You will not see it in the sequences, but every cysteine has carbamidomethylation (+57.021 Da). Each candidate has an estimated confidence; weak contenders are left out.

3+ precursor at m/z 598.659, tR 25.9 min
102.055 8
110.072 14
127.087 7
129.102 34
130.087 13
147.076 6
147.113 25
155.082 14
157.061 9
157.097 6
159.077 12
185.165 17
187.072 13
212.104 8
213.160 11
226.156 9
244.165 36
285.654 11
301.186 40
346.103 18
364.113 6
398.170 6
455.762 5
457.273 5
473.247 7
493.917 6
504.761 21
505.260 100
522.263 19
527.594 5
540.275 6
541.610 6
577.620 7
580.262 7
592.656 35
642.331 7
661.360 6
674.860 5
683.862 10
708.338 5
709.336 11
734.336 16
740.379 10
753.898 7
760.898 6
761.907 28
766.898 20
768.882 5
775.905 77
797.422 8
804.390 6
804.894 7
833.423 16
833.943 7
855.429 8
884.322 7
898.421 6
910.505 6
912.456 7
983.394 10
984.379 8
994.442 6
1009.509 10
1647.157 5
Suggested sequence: GRTASPINSPARGTPSPK (prob. 0.90)
Modified residues: none
Calculated monoisotopic mass: 1792.9544 Da
Share of listed intensity explained: 36%
Cleavages seen: 7 of 17
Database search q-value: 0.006
From protein: Fibronectin type III and SPRY domain-containing protein 1 (FSD1, Q9BTV5)
Position in protein: 309-326
Observed mass: 1792.955 Da
Order taken from the database: G1-S5, I7-N8, P10-T14, P15-S16
Matched peaks: {"y1-H2O": 129.102, "y1-NH3": 130.087, "y1": 147.113, "y3-H2O++": 157.097, "y2-H2O": 226.156, "y2": 244.165, "b6++": 285.654, "y9++": 455.762, "b5": 473.247, "precursor-H2O+++": 592.656, "y13++": 661.360, "b14-H2O++": 674.860, "b14++": 683.862, "b16-H2O++": 766.898, "b16++": 775.905, "b8": 797.422, "y9": 910.505}

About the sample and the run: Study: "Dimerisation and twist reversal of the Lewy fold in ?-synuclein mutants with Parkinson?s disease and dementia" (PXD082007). This one is from Homo sapiens. Digestion of the proteins employed trypsin. The method of fragmentation was HCD.